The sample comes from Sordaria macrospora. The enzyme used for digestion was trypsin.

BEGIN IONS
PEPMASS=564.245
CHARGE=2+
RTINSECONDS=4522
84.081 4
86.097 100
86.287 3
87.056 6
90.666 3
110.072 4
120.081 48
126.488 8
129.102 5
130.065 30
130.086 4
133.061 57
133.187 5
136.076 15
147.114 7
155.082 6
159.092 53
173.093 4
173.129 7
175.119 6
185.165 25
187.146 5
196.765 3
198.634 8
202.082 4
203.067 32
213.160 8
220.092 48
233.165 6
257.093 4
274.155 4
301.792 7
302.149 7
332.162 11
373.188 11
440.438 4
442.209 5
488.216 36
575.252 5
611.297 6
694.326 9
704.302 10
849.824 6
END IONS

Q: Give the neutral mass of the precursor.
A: Neutral mass: 1126.475 Da; formula: (m/z − 1.00728) × 2.

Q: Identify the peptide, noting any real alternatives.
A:
- PGFADSFWSN: firm

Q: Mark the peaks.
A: 87.056 (N immonium), 120.081 (F immonium), 133.061 (y1+), 155.082 (b2+), 159.092 (W immonium), 202.082 (y2-H2O+), 203.067 (y2-NH3+), 220.092 (y2+), 274.155 (a3+), 302.149 (b3+), 373.188 (b4+), 488.216 (b5+), 575.252 (b6+), 704.302 (b7-H2O+)

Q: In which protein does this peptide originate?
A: Rho-GTPase-activating protein 8 (SMACR_06590, A0A8S9A0T3), residues 2 to 11.

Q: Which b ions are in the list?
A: b2, b3, b4, b5 and b6.